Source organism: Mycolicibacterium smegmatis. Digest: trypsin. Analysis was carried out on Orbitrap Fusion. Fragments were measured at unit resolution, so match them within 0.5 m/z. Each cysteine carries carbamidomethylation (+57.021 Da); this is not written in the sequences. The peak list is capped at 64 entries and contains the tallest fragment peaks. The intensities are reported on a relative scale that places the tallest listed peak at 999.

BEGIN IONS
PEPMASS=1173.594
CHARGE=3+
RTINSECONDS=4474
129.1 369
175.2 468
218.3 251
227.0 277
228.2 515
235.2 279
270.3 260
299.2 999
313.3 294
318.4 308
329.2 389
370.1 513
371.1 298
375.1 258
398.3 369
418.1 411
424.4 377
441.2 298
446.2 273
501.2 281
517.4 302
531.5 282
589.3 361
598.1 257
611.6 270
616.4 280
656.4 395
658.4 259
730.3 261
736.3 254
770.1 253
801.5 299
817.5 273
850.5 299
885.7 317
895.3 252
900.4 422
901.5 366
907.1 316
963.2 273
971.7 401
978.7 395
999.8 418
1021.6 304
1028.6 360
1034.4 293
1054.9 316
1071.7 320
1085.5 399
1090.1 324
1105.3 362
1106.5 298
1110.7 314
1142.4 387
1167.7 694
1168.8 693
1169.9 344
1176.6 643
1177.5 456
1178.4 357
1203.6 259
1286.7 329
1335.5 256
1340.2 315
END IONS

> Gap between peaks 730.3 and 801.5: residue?
The spacing comes out at 71.2. That corresponds to alanine (A), residue mass 71.0.

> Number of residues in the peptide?
39 amino acid residues.

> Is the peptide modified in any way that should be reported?
Modifications to report: none.

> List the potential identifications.
AGVAVFAPHPGTAPGAHETEGAGPGDPVAVAAAGLAEAK
Certainty: 0.99

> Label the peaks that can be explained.
| m/z | ion |
|---|---|
| 218.3 | y2 |
| 418.1 | y4 |
| 531.5 | y5 |
| 730.3 | y8 |
| 801.5 | y9 |
| 900.4 | y10 |
| 971.7 | y11 |
| 1167.7 | y13 |
| 1286.7 | y29²⁺ |
| 1335.5 | y30²⁺ |
| 129.1 | b2 |
| 228.2 | b3 |
| 299.2 | b4 |
| 398.3 | b5 |
| 616.4 | b7 |
| 850.5 | b9 |
| 589.3 | b13²⁺ |
| 770.1 | b17²⁺ |
| 907.1 | b30³⁺ |
| 1176.6 | b13 or b26²⁺ |

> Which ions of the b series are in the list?
b2, b3, b4, b5, b7, b9, b13, b17 and b30.

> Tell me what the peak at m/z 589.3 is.
The peak at m/z 589.3 is the ion b13²⁺, which here means the first 13 residues (AGVAVFAPHPGTA), charge 2+.